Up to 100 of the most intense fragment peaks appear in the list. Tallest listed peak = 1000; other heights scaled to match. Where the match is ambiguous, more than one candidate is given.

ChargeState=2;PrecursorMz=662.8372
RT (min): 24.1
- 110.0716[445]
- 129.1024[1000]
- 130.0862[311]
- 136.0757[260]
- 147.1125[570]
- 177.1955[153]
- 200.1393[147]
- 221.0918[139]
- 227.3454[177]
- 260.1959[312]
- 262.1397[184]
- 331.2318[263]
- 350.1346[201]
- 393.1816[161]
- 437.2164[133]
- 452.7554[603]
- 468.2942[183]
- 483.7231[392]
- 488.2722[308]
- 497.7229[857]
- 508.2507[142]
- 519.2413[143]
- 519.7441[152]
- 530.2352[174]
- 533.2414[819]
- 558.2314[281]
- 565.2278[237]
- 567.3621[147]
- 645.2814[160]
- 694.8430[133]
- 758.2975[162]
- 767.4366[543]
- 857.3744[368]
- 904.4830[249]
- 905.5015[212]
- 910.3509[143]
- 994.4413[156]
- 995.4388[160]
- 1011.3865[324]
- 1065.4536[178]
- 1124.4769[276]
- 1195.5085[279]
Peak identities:
* 147.1125 = y1
* 260.1959 = y2
* 331.2318 = y3
* 468.2942 = y4
* 567.3621 = y5
* 767.4366 = y7
* 904.4830 = y8
* 452.7554 = y8^2
* 488.2722 = y9^2
* 221.0918 = b2
* 350.1346 = b3
* 558.2314 = b5
* 758.2975 = b7
* 857.3744 = b8
* 994.4413 = b9
* 497.7229 = b9^2
* 1065.4536 = b10
* 533.2414 = b10^2
* 129.1024 = y1-H2O
* 130.0862 = y1-NH3
* 530.2352 = a5
* 437.2164 = int. HAEV
* 110.0716 = imm(H)
* 136.0757 = imm(Y)
* 995.4388 = b9 isotope
Candidate: YGEAHAEVHAIK (almost certain)
Modifications: none; Molecular formula: C59H89N17O18; Monoisotopic mass: 1323.6571 Da; Precursor mass error: +2.0 ppm; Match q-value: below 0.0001; Source protein: Riboflavin biosynthesis protein RibD (BATR1942_09520, A0ABN3ZES1); Position in protein: 45-56; Species: Bacillus atrophaeus; Observed mass: 1323.660 Da; Order not fixed by the main ion series: Y1-G2, A6-E7

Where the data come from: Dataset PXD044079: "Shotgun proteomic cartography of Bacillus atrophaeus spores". Source organism: Bacillus atrophaeus ATCC 9372. Conditions of this sample: strain: ATCC 9372; material: spores; extract: SDS-PAGE single band, trypsin digest. The protease here was trypsin. MS/MS acquired on Q Exactive HF.